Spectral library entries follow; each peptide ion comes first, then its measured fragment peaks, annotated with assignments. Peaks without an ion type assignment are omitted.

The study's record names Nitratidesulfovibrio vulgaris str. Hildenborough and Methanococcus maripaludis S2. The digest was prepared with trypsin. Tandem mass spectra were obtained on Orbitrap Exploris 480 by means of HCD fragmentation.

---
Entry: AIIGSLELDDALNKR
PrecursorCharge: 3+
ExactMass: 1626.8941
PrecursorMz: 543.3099
mz_array: [157.1341, 171.1138, 173.1291, 175.1198, 185.1292, 201.1246, 215.1399, 240.1353, 243.1347, 258.1456, 387.1885, 417.2584, 472.7640, 528.2810, 530.3428, 537.2838, 593.8261, 601.3806, 628.3344, 637.3427, 656.8507, 665.8543, 713.3913, 716.4070, 722.3964, 814.4102, 831.4351, 944.5194, 1055.5555, 1073.5642, 1330.6998]
intensity_array: [100.0, 7.9, 6.6, 8.5, 39.3, 5.0, 7.0, 17.4, 7.6, 15.6, 12.5, 8.3, 10.0, 7.9, 7.1, 17.8, 17.3, 20.8, 5.2, 21.9, 8.5, 90.0, 7.2, 23.9, 64.8, 4.4, 53.3, 51.4, 4.7, 38.2, 4.9]
label: ["a(2)", "int(IG)", "int(SL-28)", "y(1)", "b(2)", "int(SL)", "int(LE-28)", "int(IGS-18)", "int(LE)", "int(IGS)", "int(GSLE)", "y(3)", "y(8)(2+)", "y(9)-18(2+)", "y(4)", "y(9)(2+)", "y(10)(2+)", "y(5)", "y(11)-18(2+)", "y(11)(2+)", "y(12)-18(2+)", "y(12)(2+)", "y(13)-18(2+)", "y(6)", "y(13)(2+)", "y(7)-17", "y(7)", "y(8)", "y(9)-18", "y(9)", "y(12)"]
Certainty: 0.99

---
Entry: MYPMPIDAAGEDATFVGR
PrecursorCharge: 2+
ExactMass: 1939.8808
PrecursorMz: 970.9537
mz_array: [104.0535, 136.0763, 183.1500, 201.1065, 211.1454, 229.1015, 232.1420, 267.1174, 295.1123, 326.1730, 331.2097, 374.1557, 392.1654, 397.2094, 439.2404, 468.2468, 478.2766, 523.2068, 554.2668, 579.3272, 650.3655, 700.8503, 709.8522, 765.3940, 775.3727, 823.9009, 894.4342, 905.4336, 951.4573, 1022.4929, 1093.5326, 1208.5614, 1321.6456, 1418.6987, 1549.7355, 1646.7958]
intensity_array: [3.3, 3.1, 12.8, 26.0, 7.4, 23.9, 6.7, 27.0, 26.7, 15.7, 3.0, 3.4, 31.6, 10.2, 4.8, 8.5, 4.9, 3.8, 6.8, 3.3, 13.9, 5.5, 88.1, 10.6, 9.3, 28.4, 6.2, 8.7, 38.5, 29.8, 29.9, 41.5, 10.6, 100.0, 8.2, 12.4]
label: ["M immonium", "Y immonium", "int(PI-28)", "int(PM-28)", "int(PI)", "int(PM)", "y(2)", "a(2)", "b(2)", "int(PID)", "y(3)", "b(3)-18", "b(3)", "int(PIDA)", "int(PMPI)", "int(PIDAA)", "y(4)", "b(4)", "int(PMPID)", "y(5)", "y(6)", "y(14)-18(2+)", "y(14)(2+)", "y(7)", "y(15)(2+)", "y(16)(2+)", "y(8)", "y(17)(2+)", "y(9)", "y(10)", "y(11)", "y(12)", "y(13)", "y(14)", "y(15)", "y(16)"]
Certainty: 0.99